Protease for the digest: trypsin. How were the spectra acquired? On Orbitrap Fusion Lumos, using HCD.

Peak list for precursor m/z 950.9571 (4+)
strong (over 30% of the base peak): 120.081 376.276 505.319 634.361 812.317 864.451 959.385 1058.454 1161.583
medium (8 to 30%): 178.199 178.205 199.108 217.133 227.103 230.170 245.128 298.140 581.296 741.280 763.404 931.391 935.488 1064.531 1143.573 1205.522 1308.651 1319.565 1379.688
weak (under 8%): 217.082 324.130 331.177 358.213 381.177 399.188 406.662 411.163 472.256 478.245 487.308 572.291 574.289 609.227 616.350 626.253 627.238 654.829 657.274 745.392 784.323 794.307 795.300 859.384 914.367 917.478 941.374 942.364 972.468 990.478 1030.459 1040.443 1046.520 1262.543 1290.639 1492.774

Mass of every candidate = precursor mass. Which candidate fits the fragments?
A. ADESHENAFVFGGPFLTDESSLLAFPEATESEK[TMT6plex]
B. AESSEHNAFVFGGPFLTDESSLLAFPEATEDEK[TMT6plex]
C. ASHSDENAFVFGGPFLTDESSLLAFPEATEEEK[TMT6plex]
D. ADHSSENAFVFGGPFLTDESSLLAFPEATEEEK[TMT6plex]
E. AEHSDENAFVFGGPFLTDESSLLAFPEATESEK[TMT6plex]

Candidate D, ADHSSENAFVFGGPFLTDESSLLAFPEATEEEK[TMT6plex]. b and y ion matches: 2 for A, 3 for B, 22 for C, 24 for D and 2 for E.

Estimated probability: 0.99
Peak labels: 1161.583: y8 | 120.081: Imm-F | 812.317: b8 | 959.385: b9 | 634.361: y3 | 1058.454: b10 | 864.451: y5 | 505.319: y2 | 376.276: y1 | 763.404: y4 | 935.488: y6 | 227.103: internal PE | 1308.651: y9 | 741.280: b7 | 1064.531: y7 | 230.170: tag ion | 298.140: internal PEA | 217.133: internal PF-CO | 1319.565: b13 | 1143.573: y8-H2O | 1205.522: b11 | 581.296: y8^2+ | 1379.688: y10 | 931.391: a9 | 199.108: internal PE-CO | 245.128: internal PF | 1262.543: b12 | 794.307: b8-H2O | 942.364: b9-NH3 | 627.238: b6 | 1040.443: b10-H2O | 411.163: b4 | 745.392: y4-H2O | 784.323: a8 | 399.188: internal PEAT | 324.130: b3 | 917.478: y6-H2O | 616.350: y3-H2O | 1030.459: a10 | 941.374: b9-H2O | 1492.774: y11 | 1046.520: y7-H2O | 609.227: b6-H2O | 654.829: y9^2+ | 1290.639: y9-H2O | 572.291: y8-H2O^2+ | 358.213: internal PFL | 487.308: y2-H2O | 574.289: internal PFLTD | 217.082: internal SE | 657.274: internal PEATEE | 406.662: b8^2+